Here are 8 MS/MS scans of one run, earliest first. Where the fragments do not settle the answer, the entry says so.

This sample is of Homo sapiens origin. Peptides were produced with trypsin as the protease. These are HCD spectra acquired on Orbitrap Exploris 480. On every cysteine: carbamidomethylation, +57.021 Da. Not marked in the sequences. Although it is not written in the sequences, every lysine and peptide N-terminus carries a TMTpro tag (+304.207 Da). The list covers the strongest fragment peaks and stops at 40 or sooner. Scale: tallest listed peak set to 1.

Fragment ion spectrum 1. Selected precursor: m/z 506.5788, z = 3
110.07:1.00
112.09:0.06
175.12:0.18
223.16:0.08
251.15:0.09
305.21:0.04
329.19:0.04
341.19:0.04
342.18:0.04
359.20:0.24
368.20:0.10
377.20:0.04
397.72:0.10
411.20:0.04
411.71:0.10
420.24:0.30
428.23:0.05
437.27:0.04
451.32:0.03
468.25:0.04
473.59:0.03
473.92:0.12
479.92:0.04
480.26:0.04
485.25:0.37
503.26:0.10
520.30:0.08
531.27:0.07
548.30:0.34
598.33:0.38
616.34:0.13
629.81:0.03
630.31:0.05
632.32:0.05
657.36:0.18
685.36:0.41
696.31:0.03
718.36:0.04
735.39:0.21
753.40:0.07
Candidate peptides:
1. DQHHLGS(+79.97)PSR 0.99
Elemental formula: C54[13C]7H98N19[15N]2O22P; Calculated mass: 1516.7108 Da; Explained intensity: 84%; From protein: Bromodomain-containing protein 9 (BRD9, Q9H8M2)
Interpreted peaks: 175.12: y1 | 359.20: y3 | 696.31: y6 | 420.24: b1 | 548.30: b2 | 685.36: b3 | 411.71: b4 2+ | 468.25: b5 2+ | 341.19: y3-H2O | 342.18: y3-NH3 | 428.23: y4-H3PO4 | 485.25: y5-H3PO4 | 598.33: y6-H3PO4 | 735.39: y7-H3PO4 | 368.20: y7-H3PO4 2+ | 531.27: b2-NH3 | 520.30: a2 | 657.36: a3 | 473.92: precursor-H3PO4 3+ | 223.16: HL-CO internal | 251.15: HL internal | 110.07: Imm-H | 112.09: Imm-R-NH3 | 305.21: whole tag

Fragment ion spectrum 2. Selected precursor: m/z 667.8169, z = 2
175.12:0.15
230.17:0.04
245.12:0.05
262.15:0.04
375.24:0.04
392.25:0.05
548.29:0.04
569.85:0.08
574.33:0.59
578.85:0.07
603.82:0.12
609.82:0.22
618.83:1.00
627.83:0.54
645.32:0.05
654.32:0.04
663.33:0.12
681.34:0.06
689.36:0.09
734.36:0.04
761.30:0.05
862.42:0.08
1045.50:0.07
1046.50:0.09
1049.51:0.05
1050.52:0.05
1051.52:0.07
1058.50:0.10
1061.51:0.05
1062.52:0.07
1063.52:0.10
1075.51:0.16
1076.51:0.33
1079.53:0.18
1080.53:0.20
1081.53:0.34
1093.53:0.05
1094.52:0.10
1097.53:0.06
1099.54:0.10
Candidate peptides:
1. SSS(+79.97)DAQLSR 0.55
2. SS(+79.97)SDAQLSR 0.45
Same sequence; the site is what is uncertain.
From protein: TBC1 domain family member 22B (TBC1D22B, Q9NU19)
Interpreted peaks (best match): 175.12: y1 | 262.15: y2 | 375.24: y3 | 574.33: y5 | 689.36: y6 | 392.25: b1 | 761.30: b4 | 245.12: y2-NH3 | 548.29: b3-H3PO4 | 663.33: b4-H3PO4 | 734.36: b5-H3PO4 | 862.42: b6-H3PO4 | 618.83: precursor-H3PO4 2+

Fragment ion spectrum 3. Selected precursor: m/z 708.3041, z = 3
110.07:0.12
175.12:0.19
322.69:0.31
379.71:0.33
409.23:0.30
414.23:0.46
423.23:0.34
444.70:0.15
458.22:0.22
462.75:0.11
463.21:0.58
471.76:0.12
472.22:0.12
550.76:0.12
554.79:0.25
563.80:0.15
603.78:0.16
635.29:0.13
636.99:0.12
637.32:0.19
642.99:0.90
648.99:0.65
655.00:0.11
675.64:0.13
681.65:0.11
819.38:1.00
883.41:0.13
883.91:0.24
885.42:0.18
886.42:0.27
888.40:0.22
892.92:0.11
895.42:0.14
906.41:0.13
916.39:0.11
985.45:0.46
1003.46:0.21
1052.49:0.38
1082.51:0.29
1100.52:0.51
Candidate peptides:
1. RNS(+79.97)NS(+79.97)PPSPSSMNQR 0.95
Elemental formula: C72[13C]7H134N26[15N]2O34P2S; Calculated mass: 2121.8989 Da; Explained intensity: 46%; From protein: Interferon regulatory factor 2-binding protein 2 (IRF2BP2, Q7Z5L9)
Interpreted peaks: 175.12: y1 | 635.29: y5 | 819.38: y7 | 906.41: y8 | 1003.46: y9 | 1100.52: y10 | 550.76: y10 2+ | 888.40: y8-H2O | 444.70: y8-H2O 2+ | 985.45: y9-H2O | 1082.51: y10-H2O | 322.69: b3-H3PO4 2+ | 379.71: b4-H3PO4 2+ | 463.21: b5-H3PO4 2+ | 603.78: b8-H3PO4 2+ | 675.64: precursor-H3PO4 3+

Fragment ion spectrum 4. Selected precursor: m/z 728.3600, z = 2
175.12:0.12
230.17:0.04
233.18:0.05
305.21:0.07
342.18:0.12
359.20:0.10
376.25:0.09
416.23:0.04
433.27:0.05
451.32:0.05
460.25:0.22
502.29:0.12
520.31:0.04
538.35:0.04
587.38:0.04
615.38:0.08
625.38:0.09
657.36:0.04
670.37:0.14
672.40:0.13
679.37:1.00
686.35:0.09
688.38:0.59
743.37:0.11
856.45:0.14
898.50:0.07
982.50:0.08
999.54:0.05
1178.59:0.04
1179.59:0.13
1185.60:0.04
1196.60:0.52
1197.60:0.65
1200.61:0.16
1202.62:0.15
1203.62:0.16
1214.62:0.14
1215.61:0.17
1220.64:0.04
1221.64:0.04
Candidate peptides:
1. AGS(+79.97)LGPETPSR 0.99
Elemental formula: C52[13C]7H100N15[15N]2O23P; Calculated mass: 1454.7091 Da; Explained intensity: 44%; From protein: Serine/threonine-protein kinase WNK2 (WNK2, Q9Y3S1)
Interpreted peaks: 175.12: y1 | 359.20: y3 | 460.25: y4 | 686.35: y6 | 743.37: y7 | 856.45: y8 | 376.25: b1 | 433.27: b2 | 342.18: y3-NH3 | 982.50: y10-H3PO4 | 502.29: b3-H3PO4 | 615.38: b4-H3PO4 | 672.40: b5-H3PO4 | 898.50: b7-H3PO4 | 999.54: b8-H3PO4 | 679.37: precursor-H3PO4 2+ | 305.21: whole tag

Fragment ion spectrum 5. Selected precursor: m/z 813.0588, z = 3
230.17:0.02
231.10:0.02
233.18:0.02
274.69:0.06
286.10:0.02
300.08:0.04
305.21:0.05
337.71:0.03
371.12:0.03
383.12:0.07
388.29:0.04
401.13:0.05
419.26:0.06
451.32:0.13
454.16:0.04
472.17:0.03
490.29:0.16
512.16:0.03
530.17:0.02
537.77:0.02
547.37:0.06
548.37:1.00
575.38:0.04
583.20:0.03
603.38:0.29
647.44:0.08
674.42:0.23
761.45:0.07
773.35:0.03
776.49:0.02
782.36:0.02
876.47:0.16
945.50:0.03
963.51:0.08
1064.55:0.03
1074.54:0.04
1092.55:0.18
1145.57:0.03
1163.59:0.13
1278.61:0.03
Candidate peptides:
1. NAIASDSEADS(+79.97)DTEVPK 0.65
2. NAIASDSEADSDT(+79.97)EVPK 0.35
Same sequence; the site is what is uncertain.
From protein: RNA polymerase-associated protein LEO1 (LEO1, Q8WVC0)
Interpreted peaks (best match): 451.32: y1 | 548.37: y2 | 274.69: y2 2+ | 647.44: y3 | 776.49: y4 | 419.26: b1 | 490.29: b2 | 603.38: b3 | 674.42: b4 | 761.45: b5 | 876.47: b6 | 963.51: b7 | 1092.55: b8 | 1163.59: b9 | 1278.61: b10 | 945.50: b7-H2O | 1074.54: b8-H2O | 1145.57: b9-H2O | 575.38: a3 | 1064.55: a8 | 231.10: TE internal | 305.21: whole tag

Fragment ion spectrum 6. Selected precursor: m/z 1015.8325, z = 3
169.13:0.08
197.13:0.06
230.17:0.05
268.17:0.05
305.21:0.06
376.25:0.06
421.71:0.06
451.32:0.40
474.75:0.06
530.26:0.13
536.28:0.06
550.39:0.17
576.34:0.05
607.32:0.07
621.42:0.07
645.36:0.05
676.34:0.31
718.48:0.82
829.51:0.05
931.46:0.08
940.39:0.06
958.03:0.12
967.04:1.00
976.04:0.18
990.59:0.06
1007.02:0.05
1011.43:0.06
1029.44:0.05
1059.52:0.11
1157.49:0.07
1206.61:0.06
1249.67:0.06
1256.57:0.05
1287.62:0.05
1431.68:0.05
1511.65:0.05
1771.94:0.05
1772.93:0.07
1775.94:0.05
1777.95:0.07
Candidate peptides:
1. ACAS(+79.97)PSAQVEGSPVAGSDGSQPAVK 0.99
Elemental formula: C112[13C]14H208N31[15N]4O47PS; Calculated mass: 3044.4771 Da; Explained intensity: 61%; From protein: Leucine-rich repeat and WD repeat-containing protein 1 (LRWD1, Q9UFC0)
Interpreted peaks: 451.32: y1 | 550.39: y2 | 621.42: y3 | 718.48: y4 | 990.59: y7 | 1249.67: y10 | 376.25: b1 | 536.28: b2 | 607.32: b3 | 1029.44: b7 | 1157.49: b8 | 1256.57: b9 | 829.51: y5-NH3 | 1206.61: y23-H3PO4 2+ | 676.34: b4-H3PO4 | 940.39: b6-H2O | 931.46: b7-H3PO4 | 1011.43: b7-H2O | 1059.52: b8-H3PO4 | 1287.62: b10-H3PO4 | 1431.68: b12-H3PO4 | 1511.65: b12-H2O | 169.13: PV-CO internal | 197.13: PV internal | 268.17: PVA internal | 305.21: whole tag

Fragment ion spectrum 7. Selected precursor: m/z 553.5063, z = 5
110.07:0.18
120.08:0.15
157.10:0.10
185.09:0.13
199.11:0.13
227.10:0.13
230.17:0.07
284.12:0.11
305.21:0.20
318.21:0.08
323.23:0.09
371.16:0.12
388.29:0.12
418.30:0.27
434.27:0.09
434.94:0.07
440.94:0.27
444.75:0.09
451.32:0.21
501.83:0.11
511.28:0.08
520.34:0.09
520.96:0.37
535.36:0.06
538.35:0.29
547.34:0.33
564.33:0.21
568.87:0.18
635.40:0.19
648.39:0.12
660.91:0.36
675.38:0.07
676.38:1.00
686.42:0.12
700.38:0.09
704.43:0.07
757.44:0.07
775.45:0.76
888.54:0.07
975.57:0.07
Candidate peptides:
1. IEEVLSPEGSPSKS(+79.97)PSK 0.98
Elemental formula: C100[13C]21H203N22[15N]6O41P; Calculated mass: 2762.4925 Da; Explained intensity: 69%; From protein: Gamma-adducin (ADD3, Q9UEY8)
Interpreted peaks: 451.32: y1 | 538.35: y2 | 635.40: y3 | 318.21: y3 2+ | 418.30: b1 | 547.34: b2 | 676.38: b3 | 775.45: b4 | 888.54: b5 | 975.57: b6 | 520.34: y2-H2O | 704.43: y4-H3PO4 | 568.87: y5-H3PO4 2+ | 660.91: y7-H3PO4 2+ | 757.44: b4-H2O | 648.39: a3 | 157.10: SP-CO internal | 185.09: SP internal | 199.11: PE-CO internal | 227.10: PE internal | 284.12: PEG internal | 371.16: SPEG internal | 305.21: whole tag

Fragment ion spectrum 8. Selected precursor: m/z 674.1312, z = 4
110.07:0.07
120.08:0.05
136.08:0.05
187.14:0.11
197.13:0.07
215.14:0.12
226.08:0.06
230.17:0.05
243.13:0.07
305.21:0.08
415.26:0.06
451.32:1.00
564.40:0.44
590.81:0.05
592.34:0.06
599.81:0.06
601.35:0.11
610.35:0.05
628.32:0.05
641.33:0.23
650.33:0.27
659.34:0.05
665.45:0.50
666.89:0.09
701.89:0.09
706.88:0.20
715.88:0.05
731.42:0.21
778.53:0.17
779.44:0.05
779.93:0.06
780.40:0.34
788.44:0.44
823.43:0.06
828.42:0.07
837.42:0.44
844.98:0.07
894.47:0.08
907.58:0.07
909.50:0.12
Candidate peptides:
1. VSRLS(+79.97)TSTTIENIEITIK 0.45
2. VS(+79.97)RLSTSTTIENIEITIK 0.40
3. VSRLSTS(+79.97)TTIENIEITIK 0.05
Same sequence; the site is what is uncertain.
From protein: Gamma-adducin (ADD3, Q9UEY8)
Interpreted peaks (best match): 451.32: y1 | 564.40: y2 | 665.45: y3 | 778.53: y4 | 907.58: y5 | 659.34: b9 2+ | 715.88: b10 2+ | 780.40: b11 2+ | 837.42: b12 2+ | 415.26: b5-H3PO4 2+ | 599.81: b8-H2O 2+ | 610.35: b9-H3PO4 2+ | 650.33: b9-H2O 2+ | 666.89: b10-H3PO4 2+ | 706.88: b10-H2O 2+ | 731.42: b11-H3PO4 2+ | 788.44: b12-H3PO4 2+ | 828.42: b12-H2O 2+ | 844.98: b13-H3PO4 2+ | 187.14: TI-CO internal | 197.13: TI-H2O internal | 215.14: TI internal | 243.13: IE internal | 305.21: whole tag